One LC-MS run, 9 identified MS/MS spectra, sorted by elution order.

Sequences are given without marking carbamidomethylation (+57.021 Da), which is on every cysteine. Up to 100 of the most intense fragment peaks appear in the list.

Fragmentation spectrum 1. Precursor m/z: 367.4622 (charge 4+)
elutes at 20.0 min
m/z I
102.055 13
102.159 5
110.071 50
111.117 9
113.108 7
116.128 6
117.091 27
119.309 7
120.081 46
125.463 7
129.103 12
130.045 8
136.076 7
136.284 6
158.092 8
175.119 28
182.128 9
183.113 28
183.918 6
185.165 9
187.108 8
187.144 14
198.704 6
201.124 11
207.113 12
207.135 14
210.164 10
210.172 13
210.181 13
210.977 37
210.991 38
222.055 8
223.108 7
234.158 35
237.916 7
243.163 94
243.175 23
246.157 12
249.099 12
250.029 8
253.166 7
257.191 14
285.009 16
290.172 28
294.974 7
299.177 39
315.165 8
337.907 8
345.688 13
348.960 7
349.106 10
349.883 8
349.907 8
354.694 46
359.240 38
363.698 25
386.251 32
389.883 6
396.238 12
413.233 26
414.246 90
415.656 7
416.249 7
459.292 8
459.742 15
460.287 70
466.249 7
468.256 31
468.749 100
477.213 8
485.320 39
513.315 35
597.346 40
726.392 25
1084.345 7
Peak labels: 175.119 = y1; 246.157 = y2; 359.240 = y3; 460.287 = y4; 597.346 = y5; 299.177 = y5^2; 726.392 = y6; 363.698 = y6^2; 413.233 = y7^2; 414.246 = b4; 513.315 = b5; 158.092 = y1-NH3; 290.172 = y5-H2O^2; 354.694 = y6-H2O^2; 468.256 = y8-H2O^2; 468.749 = y8-NH3^2; 253.166 = b2-NH3; 396.238 = b4-H2O; 386.251 = a4; 485.320 = a5; 187.108 = internal-SV; 315.165 = internal-SVQ; 102.055 = imm E; 110.071 = imm H
Candidate: LRGSVQVEHTLAR with an M+1 precursor
Confidence: high, 99%
Runners-up: none
Chemical formula: C62H108N22O19 | Theoretical neutral mass: 1464.8161 Da | Protein: Isocitrate lyase (iclB, Q0K9J7) | Position in protein: 35-47

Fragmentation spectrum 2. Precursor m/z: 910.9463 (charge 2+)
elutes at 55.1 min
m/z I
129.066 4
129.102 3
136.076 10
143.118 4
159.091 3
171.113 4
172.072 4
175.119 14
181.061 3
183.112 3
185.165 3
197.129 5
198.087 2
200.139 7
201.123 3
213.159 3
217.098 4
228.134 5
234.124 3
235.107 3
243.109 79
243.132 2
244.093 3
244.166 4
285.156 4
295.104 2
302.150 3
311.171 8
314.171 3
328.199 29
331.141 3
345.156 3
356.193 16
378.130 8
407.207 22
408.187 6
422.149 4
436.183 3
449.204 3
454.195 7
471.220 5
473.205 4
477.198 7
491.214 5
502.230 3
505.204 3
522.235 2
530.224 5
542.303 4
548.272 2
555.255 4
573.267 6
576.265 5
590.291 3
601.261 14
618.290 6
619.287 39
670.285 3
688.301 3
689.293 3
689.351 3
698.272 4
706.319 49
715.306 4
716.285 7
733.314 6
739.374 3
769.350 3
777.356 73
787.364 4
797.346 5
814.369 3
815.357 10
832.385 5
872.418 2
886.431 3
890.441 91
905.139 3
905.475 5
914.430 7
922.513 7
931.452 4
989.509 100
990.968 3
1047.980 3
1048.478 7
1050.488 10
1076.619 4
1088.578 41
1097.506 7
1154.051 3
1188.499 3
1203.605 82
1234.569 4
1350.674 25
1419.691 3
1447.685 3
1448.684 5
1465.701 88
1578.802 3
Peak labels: 175.119 = y1; 407.207 = y3; 522.235 = y4; 619.287 = y5; 706.319 = y6; 777.356 = y7; 890.441 = y8; 989.509 = y9; 1088.578 = y10; 1203.605 = y11; 1350.674 = y12; 1465.701 = y13; 129.066 = b2; 243.109 = b3; 356.193 = b4; 471.220 = b5; 618.290 = b6; 733.314 = b7; 832.385 = b8; 931.452 = b9; 505.204 = y4-NH3; 689.293 = y6-NH3; 1447.685 = y13-H2O; 1448.684 = y13-NH3; 454.195 = b5-NH3; 601.261 = b6-NH3; 715.306 = b7-H2O; 716.285 = b7-NH3; 814.369 = b8-H2O; 815.357 = b8-NH3; 914.430 = b9-NH3; 328.199 = a4; 590.291 = a6; 172.072 = internal-GN; 185.165 = internal-VI-CO; 200.139 = internal-NL-CO; 213.159 = internal-VI; 228.134 = internal-NL; 285.156 = internal-GNL; 314.171 = internal-DVV; 378.130 = internal-N(+0.98)FD; 477.198 = internal-N(+0.98)FDV; 491.214 = internal-LN(+0.98)FD
Candidate: AGNLN(+0.98)FDVVIASPDTMR
Confidence: high, 99%
Runners-up: none
Chemical formula: C78H125N21O27S | Theoretical neutral mass: 1819.8774 Da | Precursor error: +0.3 ppm | Protein: Large ribosomal subunit protein uL1 (rplA, Q0K603) | Position in protein: 106-122

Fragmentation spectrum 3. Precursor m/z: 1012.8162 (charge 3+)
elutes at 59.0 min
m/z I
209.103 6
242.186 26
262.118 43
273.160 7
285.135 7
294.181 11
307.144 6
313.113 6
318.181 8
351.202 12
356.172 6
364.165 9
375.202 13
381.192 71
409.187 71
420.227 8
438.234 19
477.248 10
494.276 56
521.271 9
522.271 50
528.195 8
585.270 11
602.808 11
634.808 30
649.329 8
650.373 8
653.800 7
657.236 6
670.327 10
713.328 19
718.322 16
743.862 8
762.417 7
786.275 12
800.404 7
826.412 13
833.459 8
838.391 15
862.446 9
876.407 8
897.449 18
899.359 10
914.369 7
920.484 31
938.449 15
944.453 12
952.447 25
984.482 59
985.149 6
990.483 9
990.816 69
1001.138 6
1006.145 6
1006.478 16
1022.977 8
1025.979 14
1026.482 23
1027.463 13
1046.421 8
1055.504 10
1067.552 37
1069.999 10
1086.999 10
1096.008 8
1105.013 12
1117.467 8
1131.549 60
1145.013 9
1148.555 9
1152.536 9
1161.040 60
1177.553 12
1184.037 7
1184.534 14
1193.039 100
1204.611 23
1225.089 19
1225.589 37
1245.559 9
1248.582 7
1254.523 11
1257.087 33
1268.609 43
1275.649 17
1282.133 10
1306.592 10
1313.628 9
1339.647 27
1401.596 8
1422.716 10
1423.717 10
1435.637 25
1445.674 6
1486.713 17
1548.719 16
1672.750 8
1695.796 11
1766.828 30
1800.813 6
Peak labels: 294.181 = y2; 351.202 = y3; 438.234 = y4; 585.270 = y5; 713.328 = y6; 826.412 = y7; 897.449 = y8; 984.482 = y9; 1131.549 = y10; 1268.609 = y11; 634.808 = y11^2; 1339.647 = y12; 670.327 = y12^2; 1486.713 = y13; 743.862 = y13^2; 800.404 = y14^2; 1086.999 = y19^2; 1193.039 = y21^2; 1257.087 = y22^2; 1313.628 = y23^2; 262.118 = b3; 409.187 = b4; 522.271 = b5; 862.446 = b8; 1177.553 = b11; 1306.592 = b12; 653.800 = b12^2; 1435.637 = b13; 718.322 = b13^2; 1548.719 = b14; 1695.796 = b15; 1766.828 = b16; 952.447 = b17^2; 1025.979 = b18^2; 1105.013 = b20^2; 1225.589 = b22^2; 420.227 = y4-H2O; 521.271 = y5-CH4SO; 649.329 = y6-CH4SO; 762.417 = y7-CH4SO; 920.484 = y9-CH4SO; 1067.552 = y10-CH4SO; 1204.611 = y11-CH4SO; 602.808 = y11-CH4SO^2; 1275.649 = y12-CH4SO; 1422.716 = y13-CH4SO; 1161.040 = y21-CH4SO^2; 1184.037 = y21-H2O^2; 1184.534 = y21-NH3^2; 1225.089 = y22-CH4SO^2; 1248.582 = y22-NH3^2; 1096.008 = b20-H2O^2; 381.192 = a4; 494.276 = a5; 990.816 = precursor-CH4SO^3; 1006.145 = precursor-H2O^3; 1006.478 = precursor-NH3^3; 209.103 = internal-AH; 242.186 = internal-IK; 285.135 = internal-HF; 318.181 = internal-GFI; 356.172 = internal-FAH; 528.195 = internal-PDEGE; 657.236 = internal-PDEGEE; 1026.482 = b18^2 13C; 1423.717 = y13-CH4SO 13C
Candidate: GFGFIKPDEGEEELFAHFSAIQM(+15.99)SGFK with an M+2 precursor
Confidence: high, 99%
Runners-up: none
Chemical formula: C140H200N32O42S | Theoretical neutral mass: 3033.4219 Da | Protein: Cold shock-like protein CspA (H16_A3054, Q0K792) | Position in protein: 14-40

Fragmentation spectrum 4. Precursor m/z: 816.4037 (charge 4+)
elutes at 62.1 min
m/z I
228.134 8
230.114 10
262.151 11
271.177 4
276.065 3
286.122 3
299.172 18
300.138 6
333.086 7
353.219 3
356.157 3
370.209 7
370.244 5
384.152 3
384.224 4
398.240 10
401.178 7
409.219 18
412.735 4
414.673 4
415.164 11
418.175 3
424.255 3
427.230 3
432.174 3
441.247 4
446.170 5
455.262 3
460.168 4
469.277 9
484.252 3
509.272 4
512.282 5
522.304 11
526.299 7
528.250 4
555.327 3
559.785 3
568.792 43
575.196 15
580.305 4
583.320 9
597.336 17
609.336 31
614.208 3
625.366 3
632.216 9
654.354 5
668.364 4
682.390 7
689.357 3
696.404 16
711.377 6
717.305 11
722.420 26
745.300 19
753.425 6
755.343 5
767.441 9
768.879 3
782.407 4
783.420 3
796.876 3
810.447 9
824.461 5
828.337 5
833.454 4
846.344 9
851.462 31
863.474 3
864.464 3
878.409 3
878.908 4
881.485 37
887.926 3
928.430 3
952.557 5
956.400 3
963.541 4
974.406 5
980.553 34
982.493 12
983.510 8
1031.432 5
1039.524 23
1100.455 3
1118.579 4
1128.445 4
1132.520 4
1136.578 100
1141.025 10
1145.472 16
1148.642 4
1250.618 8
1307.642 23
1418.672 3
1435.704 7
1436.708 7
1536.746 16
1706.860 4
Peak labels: 262.151 = y2; 409.219 = y3; 522.304 = y4; 609.336 = y5; 722.420 = y6; 851.462 = y7; 1039.524 = y9; 1136.578 = y10; 568.792 = y10^2; 1250.618 = y11; 1307.642 = y12; 1435.704 = y13; 1536.746 = y14; 768.879 = y14^2; 1706.860 = y16; 1141.025 = y21^2; 228.134 = b3; 299.172 = b4; 398.240 = b5; 469.277 = b6; 597.336 = b7; 696.404 = b8; 767.441 = b9; 824.461 = b10; 881.485 = b11; 980.553 = b12; 1148.642 = b14; 833.454 = y7-H2O; 559.785 = y10-H2O^2; 1418.672 = y13-NH3; 1132.520 = y21-NH3^2; 580.305 = b7-NH3; 863.474 = b11-H2O; 864.464 = b11-NH3; 271.177 = a4; 370.244 = a5; 952.557 = a12; 230.114 = internal-TQ; 276.065 = internal-CD; 286.122 = internal-PGM; 300.138 = internal-PAM; 333.086 = internal-CDG; 370.209 = internal-AVAQ; 401.178 = internal-TQGN; 415.164 = internal-PGME; 446.170 = internal-CDGI; 460.168 = internal-PAMC; 528.250 = internal-PGMEL; 575.196 = internal-PAMCD; 632.216 = internal-PAMCDG; 1436.708 = y13 13C
Candidate: AVGAVAQVAGGVPAMCDGITQGNPGMELSLFSR with an M+2 precursor
Confidence: high, 99%
Runners-up: none
Chemical formula: C138H226N40O45S3 | Theoretical neutral mass: 3259.5788 Da | Protein: Phosphogluconate dehydratase (edd1, Q0KCF2) | Position in protein: 101-133

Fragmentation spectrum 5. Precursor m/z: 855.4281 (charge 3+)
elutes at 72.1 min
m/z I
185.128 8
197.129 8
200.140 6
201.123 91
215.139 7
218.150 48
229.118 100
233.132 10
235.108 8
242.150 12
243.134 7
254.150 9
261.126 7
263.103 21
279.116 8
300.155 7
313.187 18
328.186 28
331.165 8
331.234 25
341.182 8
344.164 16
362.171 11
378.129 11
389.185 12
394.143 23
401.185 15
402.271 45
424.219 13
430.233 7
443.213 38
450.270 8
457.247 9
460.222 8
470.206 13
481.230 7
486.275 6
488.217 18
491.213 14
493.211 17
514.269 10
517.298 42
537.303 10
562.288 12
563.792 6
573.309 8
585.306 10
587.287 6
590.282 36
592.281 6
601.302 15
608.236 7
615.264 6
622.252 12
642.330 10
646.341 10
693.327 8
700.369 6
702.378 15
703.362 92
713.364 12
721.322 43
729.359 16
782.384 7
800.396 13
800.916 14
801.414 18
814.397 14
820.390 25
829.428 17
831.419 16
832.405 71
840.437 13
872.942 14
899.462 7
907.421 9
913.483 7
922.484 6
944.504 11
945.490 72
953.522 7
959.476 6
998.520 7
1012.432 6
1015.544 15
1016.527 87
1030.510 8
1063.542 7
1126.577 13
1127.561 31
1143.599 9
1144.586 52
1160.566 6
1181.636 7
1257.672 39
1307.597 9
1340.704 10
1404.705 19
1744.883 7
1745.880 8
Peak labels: 218.150 = y2; 331.234 = y3; 402.271 = y4; 517.298 = y5; 646.341 = y6; 703.362 = y7; 832.405 = y8; 945.490 = y9; 1016.527 = y10; 1144.586 = y11; 1257.672 = y12; 1404.705 = y13; 800.916 = y15^2; 829.428 = y16^2; 1744.883 = y17; 872.942 = y17^2; 922.484 = y18^2; 229.118 = b2; 328.186 = b3; 443.213 = b4; 590.282 = b5; 721.322 = b6; 820.390 = b7; 907.421 = b8; 1160.566 = b11; 1307.597 = b12; 200.140 = y2-H2O; 814.397 = y8-H2O; 998.520 = y10-H2O; 1126.577 = y11-H2O; 1127.561 = y11-NH3; 563.792 = y11-H2O^2; 1340.704 = y13-CH4SO; 201.123 = a2; 562.288 = a5; 693.327 = a6; 185.128 = internal-AL; 197.129 = internal-PV; 215.139 = internal-LE-CO; 233.132 = internal-M(+15.99)I-CO; 235.108 = internal-DF-CO; 242.150 = internal-IQ; 243.134 = internal-LE; 254.150 = internal-GPV; 261.126 = internal-M(+15.99)I; 263.103 = internal-DF; 279.116 = internal-FM; 300.155 = internal-LEG; 313.187 = internal-IQA; 341.182 = internal-VSGP; 344.164 = internal-PVM(+15.99); 362.171 = internal-VDF; 389.185 = internal-M(+15.99)IQ; 394.143 = internal-DFM; 401.185 = internal-GPVM(+15.99); 457.247 = internal-PVM(+15.99)I; 460.222 = internal-M(+15.99)IQA; 493.211 = internal-VDFM; 585.306 = internal-PVM(+15.99)IQ; 801.414 = y15^2 13C; 1745.880 = y17 13C
Candidate: DLVDFMVSGPVM(+15.99)IQALEGEN(+0.98)AIAK
Confidence: high, 99%
Runners-up: none
Chemical formula: C112H182N26O38S2 | Theoretical neutral mass: 2563.2550 Da | Precursor error: +2.9 ppm | Protein: Nucleoside diphosphate kinase (ndk, Q0K958) | Position in protein: 62-85

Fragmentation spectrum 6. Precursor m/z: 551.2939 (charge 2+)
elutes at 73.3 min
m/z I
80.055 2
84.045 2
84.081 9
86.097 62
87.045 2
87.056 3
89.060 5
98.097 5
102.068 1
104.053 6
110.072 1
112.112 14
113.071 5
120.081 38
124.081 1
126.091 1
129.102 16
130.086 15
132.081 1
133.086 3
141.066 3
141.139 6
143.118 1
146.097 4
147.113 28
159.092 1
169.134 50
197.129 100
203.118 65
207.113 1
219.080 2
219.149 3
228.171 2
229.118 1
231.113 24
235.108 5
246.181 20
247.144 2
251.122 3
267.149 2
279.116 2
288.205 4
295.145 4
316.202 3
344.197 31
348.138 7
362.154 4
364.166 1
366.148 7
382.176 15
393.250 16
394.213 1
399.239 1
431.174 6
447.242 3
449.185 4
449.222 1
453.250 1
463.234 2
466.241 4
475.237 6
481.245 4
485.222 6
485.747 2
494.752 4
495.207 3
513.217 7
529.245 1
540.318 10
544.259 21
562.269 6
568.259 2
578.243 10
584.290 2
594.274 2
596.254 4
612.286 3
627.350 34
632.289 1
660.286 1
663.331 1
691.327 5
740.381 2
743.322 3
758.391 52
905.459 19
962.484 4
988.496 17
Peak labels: 147.113 = y1; 246.181 = y2; 393.250 = y3; 540.318 = y4; 627.350 = y5; 758.391 = y6; 905.459 = y7; 962.484 = y8; 197.129 = b2; 344.197 = b3; 475.237 = b4; 562.269 = b5; 129.102 = y1-H2O; 130.086 = y1-NH3; 228.171 = y2-H2O; 740.381 = y6-H2O; 544.259 = b5-H2O; 691.327 = b6-H2O; 112.112 = a1; 169.134 = a2; 316.202 = a3; 447.242 = a4; 207.113 = internal-SF-CO; 219.080 = internal-MS; 219.149 = internal-FV-CO; 235.108 = internal-SF; 247.144 = internal-FV; 251.122 = internal-FM-CO; 267.149 = internal-FF-CO; 279.116 = internal-FM; 295.145 = internal-FF; 348.138 = internal-FMS-H2O; 364.166 = internal-SFF-H2O; 366.148 = internal-FMS; 382.176 = internal-SFF; 394.213 = internal-FFV; 481.245 = internal-SFFV; 513.217 = internal-FMSF; 84.081 = imm K-NH3; 86.097 = imm L/I; 104.053 = imm M; 120.081 = imm F
Candidate: (+26.02)-LGFMSFFVK
Confidence: fairly high, 85%
Runners-up: another sequence or form, very low, 15%
Theoretical neutral mass: 1100.5729 Da | Precursor error: +0.3 ppm | Protein: Dihydrolipoyllysine-residue succinyltransferase component of 2-oxoglutarate dehydrogenase complex (sucB, P52993) | Position in protein: 243-251

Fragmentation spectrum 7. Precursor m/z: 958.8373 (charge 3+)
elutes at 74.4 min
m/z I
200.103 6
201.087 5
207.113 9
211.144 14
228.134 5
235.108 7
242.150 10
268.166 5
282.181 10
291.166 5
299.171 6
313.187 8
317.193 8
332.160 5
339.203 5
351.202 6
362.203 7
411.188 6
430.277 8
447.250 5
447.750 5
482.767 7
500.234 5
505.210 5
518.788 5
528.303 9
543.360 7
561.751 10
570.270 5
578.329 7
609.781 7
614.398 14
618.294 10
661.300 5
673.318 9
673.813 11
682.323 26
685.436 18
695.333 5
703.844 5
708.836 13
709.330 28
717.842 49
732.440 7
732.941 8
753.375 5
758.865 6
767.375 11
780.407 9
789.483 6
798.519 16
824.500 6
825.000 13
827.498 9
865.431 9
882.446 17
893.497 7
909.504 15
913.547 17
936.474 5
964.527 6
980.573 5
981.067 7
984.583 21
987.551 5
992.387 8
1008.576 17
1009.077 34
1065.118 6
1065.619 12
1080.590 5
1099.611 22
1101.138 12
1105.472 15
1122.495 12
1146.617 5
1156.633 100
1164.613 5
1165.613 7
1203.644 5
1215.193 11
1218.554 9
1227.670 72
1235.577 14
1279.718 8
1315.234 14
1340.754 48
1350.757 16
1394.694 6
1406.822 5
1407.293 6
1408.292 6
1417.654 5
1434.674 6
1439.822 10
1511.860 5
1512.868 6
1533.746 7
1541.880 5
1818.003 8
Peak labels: 317.193 = y3; 430.277 = y4; 543.360 = y5; 614.398 = y6; 685.436 = y7; 798.519 = y8; 913.547 = y9; 984.583 = y10; 1099.611 = y11; 1156.633 = y12; 1227.670 = y13; 1340.754 = y14; 1439.822 = y15; 505.210 = b8^2; 1122.495 = b9; 561.751 = b9^2; 1235.577 = b10; 618.294 = b10^2; 682.323 = b11^2; 1434.674 = b12; 717.842 = b12^2; 1533.746 = b13; 767.375 = b13^2; 992.387 = b8-NH3; 1105.472 = b9-NH3; 1218.554 = b10-NH3; 609.781 = b10-NH3^2; 673.318 = b11-H2O^2; 673.813 = b11-NH3^2; 1417.654 = b12-NH3; 708.836 = b12-H2O^2; 709.330 = b12-NH3^2; 758.865 = b13-NH3^2; 200.103 = internal-AQ; 242.150 = internal-QI; 299.171 = internal-QAV; 313.187 = internal-AQI
Candidate: QNWDEHAQILQAVIAGDADLAALLAAR with an M+1 precursor
Confidence: high, 99%
Runners-up: none
Chemical formula: C126H201N37O40 | Theoretical neutral mass: 2872.4832 Da | Protein: Transcriptional regulator (H16_B1876, Q0K016) | Position in protein: 187-213

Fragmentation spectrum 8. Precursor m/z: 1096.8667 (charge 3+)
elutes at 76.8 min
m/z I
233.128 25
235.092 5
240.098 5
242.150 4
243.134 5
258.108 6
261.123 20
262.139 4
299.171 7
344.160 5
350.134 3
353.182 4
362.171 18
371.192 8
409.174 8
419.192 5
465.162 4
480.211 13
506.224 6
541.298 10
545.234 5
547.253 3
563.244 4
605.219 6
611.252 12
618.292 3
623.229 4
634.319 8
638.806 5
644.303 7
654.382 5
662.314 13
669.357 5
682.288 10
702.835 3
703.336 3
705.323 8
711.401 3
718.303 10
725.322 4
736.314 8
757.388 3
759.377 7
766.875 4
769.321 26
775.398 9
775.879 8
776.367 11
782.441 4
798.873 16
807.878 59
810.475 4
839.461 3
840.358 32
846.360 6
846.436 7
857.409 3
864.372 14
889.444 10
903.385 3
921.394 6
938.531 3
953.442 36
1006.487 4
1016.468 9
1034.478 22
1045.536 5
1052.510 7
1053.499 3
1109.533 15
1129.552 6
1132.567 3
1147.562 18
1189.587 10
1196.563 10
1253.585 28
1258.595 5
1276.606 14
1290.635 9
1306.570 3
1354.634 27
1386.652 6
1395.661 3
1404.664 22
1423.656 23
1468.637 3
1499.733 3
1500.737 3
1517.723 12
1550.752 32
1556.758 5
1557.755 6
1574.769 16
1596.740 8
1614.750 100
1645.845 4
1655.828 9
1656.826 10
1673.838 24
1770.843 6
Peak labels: 262.139 = y2; 409.174 = y3; 480.211 = y4; 611.252 = y5; 682.288 = y6; 769.321 = y7; 840.358 = y8; 953.442 = y9; 1052.510 = y10; 1109.533 = y11; 1196.563 = y12; 1253.585 = y13; 1354.634 = y14; 1614.750 = y16; 807.878 = y16^2; 857.409 = y17^2; 1770.843 = y18; 1006.487 = y20^2; 350.134 = b3; 465.162 = b4; 623.229 = b6; 736.314 = b7; 864.372 = b8; 921.394 = b9; 1034.478 = b10; 1147.562 = b11; 1276.606 = b12; 1404.664 = b13; 1574.769 = b15; 1673.838 = b16; 547.253 = y5-CH4SO; 705.323 = y7-CH4SO; 889.444 = y9-CH4SO; 1045.536 = y11-CH4SO; 1132.567 = y12-CH4SO; 1189.587 = y13-CH4SO; 618.292 = y13-H2O^2; 1290.635 = y14-CH4SO; 1550.752 = y16-CH4SO; 1596.740 = y16-H2O; 775.879 = y16-CH4SO^2; 798.873 = y16-H2O^2; 605.219 = b6-H2O; 718.303 = b7-H2O; 846.360 = b8-H2O; 903.385 = b9-H2O; 1016.468 = b10-H2O; 1129.552 = b11-H2O; 1258.595 = b12-H2O; 1386.652 = b13-H2O; 1499.733 = b14-H2O; 1556.758 = b15-H2O; 1557.755 = b15-NH3; 1655.828 = b16-H2O; 1645.845 = a16; 233.128 = internal-PY-CO; 240.098 = internal-EQ-H2O; 242.150 = internal-IQ; 243.134 = internal-LE; 258.108 = internal-EQ; 261.123 = internal-PY; 299.171 = internal-IQG; 344.160 = internal-PYT-H2O; 353.182 = internal-LEQ-H2O; 362.171 = internal-PYT; 371.192 = internal-LEQ; 419.192 = internal-PYTG; 506.224 = internal-PYTGS; 563.244 = internal-PYTGSG; 1500.737 = b14-H2O 13C; 1656.826 = b16-H2O 13C
Candidate: YGEDGTIQGLLEQLGVPYTGSGVLASAMAM(+15.99)DK with an M+1 precursor
Confidence: high, 99%
Runners-up: none
Chemical formula: C142H227N35O50S2 | Theoretical neutral mass: 3286.5737 Da | Protein: D-alanine--D-alanine ligase (ddl, Q0K6M6) | Position in protein: 78-109

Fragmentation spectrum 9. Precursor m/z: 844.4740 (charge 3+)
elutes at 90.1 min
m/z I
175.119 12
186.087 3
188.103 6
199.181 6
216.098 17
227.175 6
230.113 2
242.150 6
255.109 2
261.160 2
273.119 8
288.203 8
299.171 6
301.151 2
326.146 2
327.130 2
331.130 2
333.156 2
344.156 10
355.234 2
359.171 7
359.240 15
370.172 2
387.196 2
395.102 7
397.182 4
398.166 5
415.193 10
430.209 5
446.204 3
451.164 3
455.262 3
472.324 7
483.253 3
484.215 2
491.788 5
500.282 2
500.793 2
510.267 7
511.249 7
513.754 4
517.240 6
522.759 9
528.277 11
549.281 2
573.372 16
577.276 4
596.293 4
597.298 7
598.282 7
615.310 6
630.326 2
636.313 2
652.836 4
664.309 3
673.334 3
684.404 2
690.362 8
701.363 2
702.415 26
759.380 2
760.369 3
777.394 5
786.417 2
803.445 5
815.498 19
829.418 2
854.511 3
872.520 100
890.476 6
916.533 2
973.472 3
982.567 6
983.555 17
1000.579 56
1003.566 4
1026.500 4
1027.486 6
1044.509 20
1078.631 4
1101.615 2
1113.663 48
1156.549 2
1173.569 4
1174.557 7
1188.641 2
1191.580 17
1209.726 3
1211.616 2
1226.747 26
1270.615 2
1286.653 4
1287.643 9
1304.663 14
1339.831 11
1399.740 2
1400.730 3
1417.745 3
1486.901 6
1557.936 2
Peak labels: 175.119 = y1; 288.203 = y2; 359.240 = y3; 472.324 = y4; 573.372 = y5; 702.415 = y6; 815.498 = y7; 872.520 = y8; 1000.579 = y9; 500.793 = y9^2; 1113.663 = y10; 1226.747 = y11; 1339.831 = y12; 1486.901 = y13; 1557.936 = y14; 216.098 = b2; 273.119 = b3; 344.156 = b4; 415.193 = b5; 528.277 = b6; 615.310 = b7; 973.472 = b10; 1044.509 = b11; 1191.580 = b12; 1304.663 = b13; 1417.745 = b14; 684.404 = y6-H2O; 854.511 = y8-H2O; 982.567 = y9-H2O; 983.555 = y9-NH3; 491.788 = y9-H2O^2; 1209.726 = y11-NH3; 255.109 = b3-H2O; 326.146 = b4-H2O; 327.130 = b4-NH3; 397.182 = b5-H2O; 398.166 = b5-NH3; 510.267 = b6-H2O; 511.249 = b6-NH3; 597.298 = b7-H2O; 598.282 = b7-NH3; 1026.500 = b11-H2O; 1027.486 = b11-NH3; 1173.569 = b12-H2O; 1174.557 = b12-NH3; 1286.653 = b13-H2O; 1287.643 = b13-NH3; 1399.740 = b14-H2O; 1400.730 = b14-NH3; 188.103 = a2; 387.196 = a5; 500.282 = a6; 186.087 = internal-NA; 199.181 = internal-LI-CO; 227.175 = internal-LI; 230.113 = internal-TGA; 242.150 = internal-LQ; 261.160 = internal-FL; 299.171 = internal-LQG; 301.151 = internal-TGAA; 333.156 = internal-FNA; 355.234 = internal-ILQ; 359.171 = internal-PFN; 430.209 = internal-PFNA; 446.204 = internal-SPFN; 577.276 = internal-PFNAF; 690.362 = internal-PFNAFL
Candidate: NTGAALSPFNAFLILQGIETLALR with an M+1 precursor
Confidence: high, 99%
Runners-up: none
Chemical formula: C116H188N30O33 | Theoretical neutral mass: 2529.3955 Da | Protein: Aminotransferase class I/II-fold pyridoxal phosphate-dependent enzyme (metY2, Q0JZ13) | Position in protein: 267-290

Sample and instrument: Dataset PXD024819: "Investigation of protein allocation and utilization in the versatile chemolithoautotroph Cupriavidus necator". The biological material was derived from Cupriavidus necator H16. Sample details: strain: H16 (DSM 428); genome: GCA_000009285.2; material: whole cells; setting: chemostat steady state; medium: minimal medium, ammonium limitation (fructose carbon source); dilution rate: 0.25 per hour. The peptides come from proteins digested with trypsin. Setup: Q Exactive HF, HCD.